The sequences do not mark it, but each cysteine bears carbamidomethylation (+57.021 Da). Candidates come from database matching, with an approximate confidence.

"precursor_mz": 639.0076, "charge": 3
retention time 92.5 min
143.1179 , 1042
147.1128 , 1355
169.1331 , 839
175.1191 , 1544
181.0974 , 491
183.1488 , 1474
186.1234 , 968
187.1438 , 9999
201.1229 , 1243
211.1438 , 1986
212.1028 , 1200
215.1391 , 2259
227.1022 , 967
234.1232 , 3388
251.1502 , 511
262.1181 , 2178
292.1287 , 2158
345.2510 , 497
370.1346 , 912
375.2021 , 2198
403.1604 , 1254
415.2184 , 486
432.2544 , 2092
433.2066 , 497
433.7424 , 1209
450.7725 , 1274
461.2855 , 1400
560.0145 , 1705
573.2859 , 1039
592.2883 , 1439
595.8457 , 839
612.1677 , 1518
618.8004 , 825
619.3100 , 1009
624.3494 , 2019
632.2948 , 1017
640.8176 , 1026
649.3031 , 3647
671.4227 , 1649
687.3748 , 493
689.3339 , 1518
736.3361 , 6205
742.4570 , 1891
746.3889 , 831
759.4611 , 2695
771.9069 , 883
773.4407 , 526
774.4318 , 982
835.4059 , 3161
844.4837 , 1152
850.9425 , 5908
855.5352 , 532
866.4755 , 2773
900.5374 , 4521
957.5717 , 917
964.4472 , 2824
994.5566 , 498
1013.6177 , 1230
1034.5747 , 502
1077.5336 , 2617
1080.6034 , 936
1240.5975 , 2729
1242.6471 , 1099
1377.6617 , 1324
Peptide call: TLPLLHYLEVSGCGSLR
Confidence in the match: 0.99
PTMs: only the fixed ones; Calculated mass: 1914.0033 Da; Explained intensity: 51%; From protein: Leucine-rich repeat-containing protein 47 (LRRC47, Q8N1G4); Location: 48-64; Species: Homo sapiens; Precursor neutral mass: 1914.001 Da; Residues the ladder does not order: T1-L2, P3-L5, G14-L16
Interpreted peaks:
- y1, 175.1191
- internal-LP-CO, 183.1488
- a2, 187.1438
- internal-SL, 201.1229
- internal-LP, 211.1438
- b2, 215.1391
- internal-LH, 251.1502
- y4, 432.2544
- internal-PLLH, 461.2855
- y5, 592.2883
- internal-PLLHY, 624.3494
- y6, 649.3031
- y12++, 689.3339
- y7, 736.3361
- y8, 835.4059
- y15++, 850.9425
- y9, 964.4472
- y10, 1077.5336
- b9, 1080.6034
- y11, 1240.5975
- y12, 1377.6617

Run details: Source species: Homo sapiens. The sample: strain: NB4; material: cells; medium: RPMI-1640; method: label-free nanoLC-MS/MS, Q Exactive, Top10 HCD. The technique used to fragment the peptides was HCD.